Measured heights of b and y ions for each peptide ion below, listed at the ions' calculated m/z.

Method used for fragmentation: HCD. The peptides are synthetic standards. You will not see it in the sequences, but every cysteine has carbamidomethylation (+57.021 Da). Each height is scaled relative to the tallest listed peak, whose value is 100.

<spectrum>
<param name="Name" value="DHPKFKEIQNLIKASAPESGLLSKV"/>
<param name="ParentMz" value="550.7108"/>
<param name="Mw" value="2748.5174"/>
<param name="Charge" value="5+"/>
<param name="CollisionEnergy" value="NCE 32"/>
<mz_array>253.093 446.297 333.213 607.672 732.404 246.181 703.435 675.862 118.086 616.403 559.381 832.477 683.037 280.194 619.320 554.982 731.055 796.451 831.970 562.298 583.993 223.652 544.303 465.269</mz_array>
<intensity_array>100 84 63 59 45 33 29 28 22 22 18 16 11 9 9 8 8 8 8 7 7 6 6 4</intensity_array>
<ion>"b2" "y4" "y3" "b16 3+" "b12 2+" "y2" "y7" "b11 2+" "y1" "y6" "y5" "y8" "b18 3+" "y5 2+" "b10 2+" "b14 3+" "b20 3+" "b13 2+" "b14 2+" "b9 2+" "b15 3+" "y4 2+" "y11 2+" "y9 2+"</ion>
</spectrum>

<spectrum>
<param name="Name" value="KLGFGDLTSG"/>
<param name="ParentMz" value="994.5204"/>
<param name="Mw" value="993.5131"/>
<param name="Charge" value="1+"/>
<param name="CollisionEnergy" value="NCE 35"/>
<mz_array>618.325 731.409 446.276 832.456 503.298 242.186 299.208 264.119 753.341 919.488 866.425 696.320 377.203 163.071 549.251</mz_array>
<intensity_array>100 42 27 27 21 15 15 13 13 11 9 7 5 4 2</intensity_array>
<ion>"b6" "b7" "b4" "b8" "b5" "b2" "b3" "y3" "y8" "b9" "y9" "y7" "y4" "y2" "y6"</ion>
</spectrum>

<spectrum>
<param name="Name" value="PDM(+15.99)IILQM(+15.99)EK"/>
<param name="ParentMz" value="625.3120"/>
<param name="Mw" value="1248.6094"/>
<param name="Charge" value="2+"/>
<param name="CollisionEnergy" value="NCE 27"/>
<mz_array>664.333 777.417 360.122 473.206 551.249 586.291 890.502 213.087 1037.537 1152.564 423.191 699.375 519.272 147.113 827.433</mz_array>
<intensity_array>100 93 86 57 43 43 43 36 29 29 21 21 14 7 7</intensity_array>
<ion>"y5" "y6" "b3" "b4" "y4" "b5" "y7" "b2" "y8" "y9" "y3" "b6" "y8 2+" "y1" "b7"</ion>
</spectrum>

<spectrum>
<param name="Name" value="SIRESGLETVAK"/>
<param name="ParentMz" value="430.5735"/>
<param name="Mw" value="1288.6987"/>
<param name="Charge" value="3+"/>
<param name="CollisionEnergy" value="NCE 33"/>
<mz_array>630.321 218.150 547.309 418.266 147.113 743.405 317.218 545.299 201.123 573.299 872.447 357.224 486.267 660.393 717.414 536.785 601.841 159.113 973.495</mz_array>
<intensity_array>100 55 38 32 28 26 16 16 14 8 8 7 6 5 4 3 2 1 1</intensity_array>
<ion>"b6" "y2" "y5" "y4" "y1" "b7" "y3" "y10 2+" "b2" "b5" "b8" "b3" "b4" "y6" "y7" "b10 2+" "y11 2+" "y3 2+" "b9"</ion>
</spectrum>

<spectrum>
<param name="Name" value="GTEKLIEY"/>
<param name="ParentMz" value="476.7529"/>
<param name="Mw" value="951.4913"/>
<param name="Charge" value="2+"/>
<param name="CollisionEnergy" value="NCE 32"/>
<mz_array>182.081 529.298 642.382 771.425 159.076 416.214 794.429 665.387 288.119 311.124</mz_array>
<intensity_array>100 46 25 12 10 10 6 4 3 2</intensity_array>
<ion>"y1" "b5" "b6" "b7" "b2" "b4" "y6" "y5" "b3" "y2"</ion>
</spectrum>

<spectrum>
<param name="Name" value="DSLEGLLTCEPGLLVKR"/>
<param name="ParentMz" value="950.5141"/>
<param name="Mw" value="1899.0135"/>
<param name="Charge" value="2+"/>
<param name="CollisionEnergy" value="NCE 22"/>
<mz_array>782.525 893.001 728.421 1172.646 1285.730 1071.598 615.298 792.943 911.567 175.119 849.485 643.368 829.430 502.214 1118.503 303.214 402.282 515.366 699.911 445.193 1455.835</mz_array>
<intensity_array>100 95 94 87 65 64 54 48 44 32 28 25 24 22 21 20 20 20 16 15 11</intensity_array>
<ion>"y7" "y16 2+" "y13 2+" "y10" "y11" "y9" "b6" "y14 2+" "y8" "y1" "y15 2+" "y11 2+" "b8" "b5" "b10" "y2" "y3" "y4" "y12 2+" "b4" "y13"</ion>
</spectrum>

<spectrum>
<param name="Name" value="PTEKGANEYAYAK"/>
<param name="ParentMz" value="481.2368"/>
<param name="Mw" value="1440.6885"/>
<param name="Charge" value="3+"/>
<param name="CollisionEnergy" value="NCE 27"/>
<mz_array>672.825 615.314 452.250 557.780 622.301 147.113 218.150 744.356 986.458 381.213 531.249 584.304 199.108 414.198 495.730 858.399 1061.490 827.389</mz_array>
<intensity_array>100 32 28 24 24 20 16 16 16 12 12 12 8 8 8 8 8 4</intensity_array>
<ion>"y12 2+" "y5" "y4" "y10 2+" "y11 2+" "y1" "y2" "y6" "y9" "y3" "b10 2+" "b6" "b2" "b8 2+" "b9 2+" "y7" "b10" "b8"</ion>
</spectrum>